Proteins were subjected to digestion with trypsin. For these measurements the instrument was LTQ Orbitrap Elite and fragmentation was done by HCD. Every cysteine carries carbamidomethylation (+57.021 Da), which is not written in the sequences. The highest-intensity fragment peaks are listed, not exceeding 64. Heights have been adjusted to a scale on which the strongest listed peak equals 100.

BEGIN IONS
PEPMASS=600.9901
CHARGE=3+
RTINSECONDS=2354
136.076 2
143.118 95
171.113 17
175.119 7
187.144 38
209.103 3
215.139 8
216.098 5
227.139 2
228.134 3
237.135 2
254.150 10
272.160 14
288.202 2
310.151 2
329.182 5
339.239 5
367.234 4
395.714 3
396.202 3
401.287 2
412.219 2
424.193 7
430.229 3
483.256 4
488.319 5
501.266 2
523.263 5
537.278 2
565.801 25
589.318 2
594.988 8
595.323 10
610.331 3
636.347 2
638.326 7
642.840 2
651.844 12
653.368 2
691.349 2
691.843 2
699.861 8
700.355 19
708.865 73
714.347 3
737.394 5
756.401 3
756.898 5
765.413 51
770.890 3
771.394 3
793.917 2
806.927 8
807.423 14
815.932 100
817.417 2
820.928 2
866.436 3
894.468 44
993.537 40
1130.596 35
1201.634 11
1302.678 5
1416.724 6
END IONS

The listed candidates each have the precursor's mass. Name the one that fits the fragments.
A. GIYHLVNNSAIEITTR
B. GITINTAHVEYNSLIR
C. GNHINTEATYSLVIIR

Option B: GITINTAHVEYNSLIR. The b and y ions that match come to 3 for A, 16 for B and 3 for C.

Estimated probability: 0.99
Fragment matches:
136.076 imm. Y
143.118 a2
171.113 b2
175.119 y1
187.144 IT-CO internal
209.103 AH internal
215.139 IT internal
216.098 NT internal
228.134 IN internal
237.135 HV internal
254.150 b3-H2O
272.160 b3
288.202 y2
310.151 TAH internal
329.182 TIN internal
367.234 b4-H2O
395.714 b8-H2O^2+
396.202 b8-NH3^2+
401.287 y3
424.193 NTAH internal
430.229 TINT internal
488.319 y4
565.801 y9^2+
594.988 parent-H2O^3+
595.323 parent-H2O^3+ iso1
642.840 y11-H2O^2+
651.844 y11^2+
691.843 b13-H2O^2+
699.861 y12-H2O^2+
700.355 y12-NH3^2+
708.865 y12^2+
756.401 y13-H2O^2+
756.898 y13-NH3^2+
806.927 y14-H2O^2+
807.423 y14-NH3^2+
815.932 y14^2+
894.468 y7
993.537 y8
1130.596 y9
1201.634 y10
1302.678 y11
1416.724 y12